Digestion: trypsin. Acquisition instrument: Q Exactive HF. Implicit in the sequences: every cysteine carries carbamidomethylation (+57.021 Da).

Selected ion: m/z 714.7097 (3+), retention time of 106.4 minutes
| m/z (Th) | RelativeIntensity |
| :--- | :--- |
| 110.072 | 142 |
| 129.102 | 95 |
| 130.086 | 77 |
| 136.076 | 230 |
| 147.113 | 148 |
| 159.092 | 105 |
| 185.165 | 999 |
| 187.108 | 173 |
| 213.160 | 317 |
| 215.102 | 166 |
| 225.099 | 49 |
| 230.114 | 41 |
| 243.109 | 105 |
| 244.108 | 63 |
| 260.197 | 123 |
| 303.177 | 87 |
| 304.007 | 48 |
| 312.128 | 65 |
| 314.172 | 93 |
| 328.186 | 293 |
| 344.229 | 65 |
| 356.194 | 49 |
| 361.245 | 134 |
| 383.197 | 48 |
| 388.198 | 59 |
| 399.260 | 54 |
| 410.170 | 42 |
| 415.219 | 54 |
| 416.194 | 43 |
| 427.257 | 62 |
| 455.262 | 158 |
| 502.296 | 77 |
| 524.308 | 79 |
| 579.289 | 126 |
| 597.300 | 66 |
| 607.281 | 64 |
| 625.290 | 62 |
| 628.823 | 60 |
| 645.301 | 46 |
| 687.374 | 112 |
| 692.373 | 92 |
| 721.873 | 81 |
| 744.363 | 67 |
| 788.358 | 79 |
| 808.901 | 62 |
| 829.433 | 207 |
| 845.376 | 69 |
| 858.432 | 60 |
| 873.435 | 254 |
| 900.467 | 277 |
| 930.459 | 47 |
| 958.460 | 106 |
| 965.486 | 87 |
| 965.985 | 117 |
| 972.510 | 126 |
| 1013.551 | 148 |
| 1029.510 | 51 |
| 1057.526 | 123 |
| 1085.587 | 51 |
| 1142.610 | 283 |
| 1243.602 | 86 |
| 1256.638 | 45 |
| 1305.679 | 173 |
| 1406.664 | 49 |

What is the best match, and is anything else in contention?
LVDVVSSHYGLVGEYYTIK
Chance of being right: 99%

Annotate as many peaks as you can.
147.113 y1, 260.197 y2, 361.245 y3, 524.308 y4, 687.374 y5, 873.435 y7, 972.510 y8, 1085.587 y9, 1142.610 y10, 1305.679 y11, 721.873 y12++, 808.901 y14++, 858.432 y15++, 965.486 y17++, 213.160 b2, 328.186 b3, 427.257 b4, 1057.526 b10, 129.102 y1-H2O, 130.086 y1-NH3, 185.165 a2, 399.260 a4, 187.108 int. VS, 215.102 int. VD, 225.099 int. SH, 312.128 int. SSH, 314.172 int. VDV, 110.072 immonium H, 136.076 immonium Y, 965.985 y17++ iso1
Looks chimeric with: TAGWLAHIFEQR/2 at m/z 714.87, with 230.114 b3, 303.177 y2, 416.194 b4, 579.289 y4, 692.373 y5, 829.433 y6, 900.467 y7, 1013.551 y8